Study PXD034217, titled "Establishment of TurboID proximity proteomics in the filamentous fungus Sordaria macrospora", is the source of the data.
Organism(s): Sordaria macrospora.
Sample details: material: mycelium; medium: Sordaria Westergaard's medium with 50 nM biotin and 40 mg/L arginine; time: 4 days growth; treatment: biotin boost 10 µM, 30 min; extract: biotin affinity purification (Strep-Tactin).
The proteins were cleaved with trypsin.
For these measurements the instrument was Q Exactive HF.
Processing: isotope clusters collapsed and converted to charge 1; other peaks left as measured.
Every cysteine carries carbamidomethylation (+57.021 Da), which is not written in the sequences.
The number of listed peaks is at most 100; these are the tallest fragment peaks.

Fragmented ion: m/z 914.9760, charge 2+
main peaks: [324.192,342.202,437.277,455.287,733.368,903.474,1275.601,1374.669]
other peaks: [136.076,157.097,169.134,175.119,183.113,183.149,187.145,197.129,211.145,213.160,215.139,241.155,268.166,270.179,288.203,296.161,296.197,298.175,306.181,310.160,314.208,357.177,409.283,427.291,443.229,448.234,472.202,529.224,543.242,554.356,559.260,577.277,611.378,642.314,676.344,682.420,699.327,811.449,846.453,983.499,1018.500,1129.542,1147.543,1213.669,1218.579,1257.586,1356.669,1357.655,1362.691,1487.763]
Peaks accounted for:
157.097: int(VG)
175.119: y1
187.145: int(TI-28)
197.129: int(TI-18)
213.160: a2
215.139: int(TI)
241.155: b2
288.203: y2
314.208: a3
324.192: b3-18
342.202: b3
357.177: int(VGAE)
427.291: a4
437.277: b4-18
448.234: y3
455.287: b4
554.356: b5
577.277: y4
611.378: b6
676.344: y5
682.420: b7
733.368: y6
846.453: y7
903.474: y8
983.499: b10
1018.500: y9
1129.542: y10-18
1147.543: y10
1218.579: y11
1257.586: y12-18
1275.601: y12
1356.669: y13-18
1357.655: y13-17
1374.669: y13
1487.763: y14
Peptide: [+27.9949]-IVTIVGAEDGLGVECLR, probability 90%
Mods: formylation on the N-terminus | Elemental formula: C78H133N21O27S | Intensity explained: 94% | Backbone bonds with an ion: 15 of 16 | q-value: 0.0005 | From protein: Biotin carboxylase (SMACR_09567, A0A8S8ZG96) | Taxon: Sordaria macrospora | Measured neutral mass: 1827.937 Da | Order taken from the database: I1-V2